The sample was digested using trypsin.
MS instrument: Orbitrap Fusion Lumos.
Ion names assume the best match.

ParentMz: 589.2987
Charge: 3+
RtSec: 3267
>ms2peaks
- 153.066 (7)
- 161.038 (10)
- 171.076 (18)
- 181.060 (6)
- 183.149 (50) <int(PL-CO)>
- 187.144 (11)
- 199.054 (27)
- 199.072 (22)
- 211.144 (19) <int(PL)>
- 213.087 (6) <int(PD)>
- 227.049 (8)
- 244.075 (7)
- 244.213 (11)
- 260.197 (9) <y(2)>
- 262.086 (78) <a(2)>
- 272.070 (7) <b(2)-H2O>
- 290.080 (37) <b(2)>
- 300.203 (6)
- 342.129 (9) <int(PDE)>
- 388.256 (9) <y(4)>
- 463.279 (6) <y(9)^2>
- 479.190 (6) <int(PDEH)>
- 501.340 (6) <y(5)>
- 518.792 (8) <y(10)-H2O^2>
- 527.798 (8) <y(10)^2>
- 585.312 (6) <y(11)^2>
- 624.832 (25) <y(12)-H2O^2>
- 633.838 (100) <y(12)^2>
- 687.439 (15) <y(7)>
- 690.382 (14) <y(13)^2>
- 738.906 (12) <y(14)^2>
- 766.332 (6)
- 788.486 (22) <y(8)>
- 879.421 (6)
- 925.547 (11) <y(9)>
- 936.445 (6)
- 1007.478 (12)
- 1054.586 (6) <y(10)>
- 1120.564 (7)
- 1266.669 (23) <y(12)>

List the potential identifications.
1. C[+57.0215]EPLPDEHTSVIGAIK (0.99)

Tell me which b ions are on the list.
b2.

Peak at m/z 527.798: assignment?
The peak at m/z 527.798 belongs to y(10)^2, i.e. the last 10 residues (EHTSVIGAIK), charge 2+.